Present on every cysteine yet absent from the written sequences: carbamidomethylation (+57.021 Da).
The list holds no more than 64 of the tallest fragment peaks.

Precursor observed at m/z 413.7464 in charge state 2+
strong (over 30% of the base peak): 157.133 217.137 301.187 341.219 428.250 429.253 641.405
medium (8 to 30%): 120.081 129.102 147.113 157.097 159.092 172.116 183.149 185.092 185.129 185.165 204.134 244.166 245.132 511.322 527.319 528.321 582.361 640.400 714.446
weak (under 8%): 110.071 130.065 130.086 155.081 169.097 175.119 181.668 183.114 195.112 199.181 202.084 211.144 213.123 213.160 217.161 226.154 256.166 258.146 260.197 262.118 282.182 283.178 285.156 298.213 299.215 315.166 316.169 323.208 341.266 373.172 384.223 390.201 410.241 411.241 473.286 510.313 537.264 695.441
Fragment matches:
ion	m/z
y1	147.113
y2	204.134
y3	301.187
y5	511.322
y5++	256.166
y6	582.361
y7	695.441
b2	245.132
b3	316.169
y1-H2O	129.102
y1-NH3	130.086
y3-H2O	283.178
a2	217.137
int. LAP	282.182
Proposed sequence: MLAPIPGK, very high, 99%
Elemental formula: C38H67N9O9S
Calculated mass: 825.4782 Da
Intensity explained: 31%
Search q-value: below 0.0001
Protein: DNA translocase FtsK (ftsK, P9WNA3)
Taxon: Mycobacterium tuberculosis
Probably mixed in: ALIVSPPK/2 at m/z 412.77, with b2 185.129, y2 244.166, b3 298.213, y3 341.219, y4 428.250, y5 527.319, y6 640.400

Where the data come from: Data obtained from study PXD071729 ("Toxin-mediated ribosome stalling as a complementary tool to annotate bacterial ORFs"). The sample comes from Mycobacterium tuberculosis H37Rv. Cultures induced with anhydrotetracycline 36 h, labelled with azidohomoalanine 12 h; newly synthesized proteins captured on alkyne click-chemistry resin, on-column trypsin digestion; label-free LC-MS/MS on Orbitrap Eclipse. Proteins were digested with trypsin. MS used: Orbitrap Eclipse.